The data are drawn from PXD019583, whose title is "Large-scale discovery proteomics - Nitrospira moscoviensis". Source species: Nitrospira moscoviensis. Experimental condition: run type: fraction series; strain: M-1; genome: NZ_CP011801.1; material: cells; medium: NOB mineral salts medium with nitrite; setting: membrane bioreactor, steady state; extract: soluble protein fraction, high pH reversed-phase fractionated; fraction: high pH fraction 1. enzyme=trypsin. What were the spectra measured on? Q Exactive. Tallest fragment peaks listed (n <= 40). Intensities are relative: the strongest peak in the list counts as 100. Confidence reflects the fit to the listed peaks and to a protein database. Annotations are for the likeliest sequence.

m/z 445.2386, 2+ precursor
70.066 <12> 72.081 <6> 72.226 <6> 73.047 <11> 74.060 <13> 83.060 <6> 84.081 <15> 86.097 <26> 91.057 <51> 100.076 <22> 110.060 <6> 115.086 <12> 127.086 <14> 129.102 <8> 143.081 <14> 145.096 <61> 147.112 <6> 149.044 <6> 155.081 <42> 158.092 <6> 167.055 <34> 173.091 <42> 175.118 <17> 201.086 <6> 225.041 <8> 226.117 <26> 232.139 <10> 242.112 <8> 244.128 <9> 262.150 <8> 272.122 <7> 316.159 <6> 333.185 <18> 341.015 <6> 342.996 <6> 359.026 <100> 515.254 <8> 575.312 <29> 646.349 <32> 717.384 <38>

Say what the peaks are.
175.118 (y1), 262.150 (y2), 333.185 (y3), 575.312 (y5), 646.349 (y6), 717.384 (y7), 173.091 (b2), 244.128 (b3), 158.092 (y1-NH3), 316.159 (y3-NH3), 155.081 (b2-H2O), 226.117 (b3-H2O), 145.096 (a2), 115.086 (int AA-CO), 143.081 (int AA), 201.086 (int AE), 272.122 (int AAE), 74.060 (imm. T), 86.097 (imm. L/I)

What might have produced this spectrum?
1. ATAAELASR | 99%

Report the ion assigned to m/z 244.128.
The identity of the m/z 244.128 peak is b3: the first 3 residues (ATA), charge 1+.